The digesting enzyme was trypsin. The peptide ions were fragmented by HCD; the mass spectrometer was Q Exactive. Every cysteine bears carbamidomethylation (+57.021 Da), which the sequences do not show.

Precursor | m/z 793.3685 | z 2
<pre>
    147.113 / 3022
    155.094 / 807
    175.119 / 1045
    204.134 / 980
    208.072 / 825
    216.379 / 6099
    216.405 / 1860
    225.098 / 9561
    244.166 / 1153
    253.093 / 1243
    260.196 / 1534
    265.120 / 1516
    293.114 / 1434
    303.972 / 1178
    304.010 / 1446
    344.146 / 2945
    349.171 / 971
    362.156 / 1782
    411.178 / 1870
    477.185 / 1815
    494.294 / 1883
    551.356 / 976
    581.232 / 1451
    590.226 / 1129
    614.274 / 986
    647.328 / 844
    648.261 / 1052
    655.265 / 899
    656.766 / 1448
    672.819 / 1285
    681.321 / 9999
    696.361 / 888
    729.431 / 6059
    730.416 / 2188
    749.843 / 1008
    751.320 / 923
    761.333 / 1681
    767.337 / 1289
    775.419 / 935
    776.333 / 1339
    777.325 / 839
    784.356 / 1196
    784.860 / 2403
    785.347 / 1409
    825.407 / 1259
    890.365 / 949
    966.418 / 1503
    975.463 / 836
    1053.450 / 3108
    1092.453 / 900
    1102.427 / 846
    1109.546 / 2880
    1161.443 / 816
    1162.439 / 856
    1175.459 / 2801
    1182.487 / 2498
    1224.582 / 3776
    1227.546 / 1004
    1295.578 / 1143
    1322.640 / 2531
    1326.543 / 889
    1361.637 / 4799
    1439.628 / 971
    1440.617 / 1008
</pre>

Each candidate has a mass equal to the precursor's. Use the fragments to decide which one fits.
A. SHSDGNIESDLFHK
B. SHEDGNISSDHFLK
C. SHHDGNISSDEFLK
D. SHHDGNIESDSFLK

D, which is SHHDGNIESDSFLK. b and y ion matches: 6 for A, 9 for B, 16 for C and 20 for D.

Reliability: 0.99
Fragment matches: 147.113 y(1) +K, 260.196 y(2) +L, 494.294 y(4) +SF, 696.361 y(6) +SD, 825.407 y(7) +E, 1109.546 y(10) +GNI, 1224.582 y(11) +D, 1361.637 y(12) +H, 681.321 y(12)++, 749.843 y(13)++ +H, 225.098 b(2) +SH, 362.156 b(3) +H, 477.185 b(4) +D, 648.261 b(6) +GN, 761.333 b(7) +I, 890.365 b(8) +E, 1092.453 b(10) +SD, 590.226 b(11)++ +S, 1326.543 b(12) +F, 1439.628 b(13) +L, 672.819 y(12)-NH3++, 344.146 b(3)-H2O, 1161.443 b(11)-H2O, 1162.439 b(11)-NH3, 581.232 b(11)-H2O++, 655.265 b(12)-NH3++, 784.356 p-H2O++, 784.860 p-NH3++, 253.093 internal-HD